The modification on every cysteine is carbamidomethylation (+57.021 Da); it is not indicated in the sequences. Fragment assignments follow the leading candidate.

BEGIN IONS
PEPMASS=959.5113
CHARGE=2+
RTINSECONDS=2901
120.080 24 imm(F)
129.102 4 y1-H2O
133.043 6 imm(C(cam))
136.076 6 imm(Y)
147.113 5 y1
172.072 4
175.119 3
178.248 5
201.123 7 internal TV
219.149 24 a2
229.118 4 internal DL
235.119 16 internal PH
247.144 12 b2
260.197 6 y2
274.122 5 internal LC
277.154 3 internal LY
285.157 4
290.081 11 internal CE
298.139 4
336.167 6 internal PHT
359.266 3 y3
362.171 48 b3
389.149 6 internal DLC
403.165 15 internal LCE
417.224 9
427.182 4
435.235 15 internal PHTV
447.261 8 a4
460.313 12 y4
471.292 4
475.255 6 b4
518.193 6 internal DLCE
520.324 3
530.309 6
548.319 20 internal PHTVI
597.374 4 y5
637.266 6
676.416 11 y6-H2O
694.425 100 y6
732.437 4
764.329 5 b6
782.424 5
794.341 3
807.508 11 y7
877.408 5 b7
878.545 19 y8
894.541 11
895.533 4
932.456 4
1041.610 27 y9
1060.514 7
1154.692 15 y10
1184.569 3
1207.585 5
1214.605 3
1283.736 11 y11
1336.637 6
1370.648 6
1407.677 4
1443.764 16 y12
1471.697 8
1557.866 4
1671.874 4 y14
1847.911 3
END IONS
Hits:
#1 FVDLCELYAIPHTVIK, high
PTMs: only the fixed ones
Calculated mass: 1917.0070 Da
Measured neutral mass: 1917.008 Da
Order taken from the database: F1-V2
Another precursor seems to contribute: GNLYTYFGATNEWINR/2 at m/z 959.96, with b2 = 172.072 | y1 = 175.119 | b3 = 285.157 | y7 = 932.456 | y9 = 1060.514 | y10 = 1207.585 | y11 = 1370.648 | y12 = 1471.697

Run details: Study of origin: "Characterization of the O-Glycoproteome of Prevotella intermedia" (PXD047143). The material is from Prevotella intermedia ATCC 25611 = DSM 20706. Cleavage enzyme: trypsin. Spectrometer: Orbitrap Fusion Lumos.